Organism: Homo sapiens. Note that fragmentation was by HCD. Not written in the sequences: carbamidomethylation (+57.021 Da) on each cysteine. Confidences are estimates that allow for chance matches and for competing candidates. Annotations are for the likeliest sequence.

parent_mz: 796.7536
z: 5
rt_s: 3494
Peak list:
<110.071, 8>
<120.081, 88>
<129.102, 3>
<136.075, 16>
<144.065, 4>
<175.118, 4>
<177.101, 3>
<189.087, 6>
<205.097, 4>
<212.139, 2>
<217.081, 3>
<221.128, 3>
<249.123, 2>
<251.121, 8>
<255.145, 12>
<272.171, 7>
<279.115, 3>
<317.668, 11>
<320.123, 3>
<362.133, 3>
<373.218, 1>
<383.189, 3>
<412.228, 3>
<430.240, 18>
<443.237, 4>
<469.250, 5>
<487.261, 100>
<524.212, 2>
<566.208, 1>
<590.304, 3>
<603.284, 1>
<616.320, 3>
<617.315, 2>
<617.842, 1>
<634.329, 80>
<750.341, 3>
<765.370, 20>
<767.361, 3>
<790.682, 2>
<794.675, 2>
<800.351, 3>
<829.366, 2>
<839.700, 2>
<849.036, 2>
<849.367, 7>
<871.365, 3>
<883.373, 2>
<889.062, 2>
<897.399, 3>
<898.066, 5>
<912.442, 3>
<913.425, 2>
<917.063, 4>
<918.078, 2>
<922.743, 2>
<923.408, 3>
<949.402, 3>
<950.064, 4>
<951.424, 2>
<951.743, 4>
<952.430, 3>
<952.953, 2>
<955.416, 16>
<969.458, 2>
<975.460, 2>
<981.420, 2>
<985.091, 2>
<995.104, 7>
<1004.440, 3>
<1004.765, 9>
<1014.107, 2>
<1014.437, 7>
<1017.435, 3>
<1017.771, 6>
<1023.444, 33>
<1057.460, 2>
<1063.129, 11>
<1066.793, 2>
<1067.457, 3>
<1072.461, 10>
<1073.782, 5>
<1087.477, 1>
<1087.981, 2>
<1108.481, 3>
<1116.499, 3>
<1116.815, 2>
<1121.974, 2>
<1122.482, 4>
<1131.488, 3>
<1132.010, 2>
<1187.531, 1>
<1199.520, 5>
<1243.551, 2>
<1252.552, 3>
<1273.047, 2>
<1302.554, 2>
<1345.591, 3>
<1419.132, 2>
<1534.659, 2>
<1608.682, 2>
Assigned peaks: 110.071 is imm H; 120.081 is imm F; 136.075 is imm Y; 175.118 is y1+; 177.101 is int. FG-CO; 189.087 is a2+; 205.097 is int. FG; 217.081 is b2+; 251.121 is int. FM-CO; 255.145 is y2-NH3+; 272.171 is y2+; 279.115 is int. FM; 317.668 is y6++; 320.123 is int. FGD; 362.133 is b3-H2O+; 373.218 is y3+; 383.189 is y7++; 412.228 is y4-H2O+; 430.240 is y4+; 469.250 is y5-H2O+; 487.261 is y5+; 566.208 is b5+; 616.320 is y6-H2O+; 634.329 is y6+; 765.370 is y7+; 849.036 is b23+++; 871.365 is b16++; 898.066 is b24+++; 912.442 is y8+; 917.063 is b25+++; 952.430 is y9-NH3+; 955.416 is b26+++; 969.458 is y9+; 1004.440 is b27+++; 1023.444 is b28+++; 1072.461 is b29+++; 1087.477 is b20++; 1087.981 is b20++ isotope; 1108.481 is b10+; 1121.974 is b21-H2O++; 1122.482 is b21-NH3++; 1199.520 is b22++; 1273.047 is b23++; 1302.554 is b12+; 1534.659 is b28++
Peptide: DTYGEEGLKDGHQSSHGDIFSHFFGDFGFMFGGTPR [99%]
Modified residues: none; Formula: C179H243N47O56S; Calculated mass: 3978.7333 Da; Precursor error: -0.4 ppm; Share of listed intensity explained: 75%; Bond coverage: 20 of 35; Protein match: DnaJ homolog subfamily B member 11 (DNAJB11, Q9UBS4); Location: 87-122; Taxon: Homo sapiens; Order taken from the database: D1-T2, Y3-E5, E6-D10, G11-H12, Q13-H16, G17-F20, S21-H22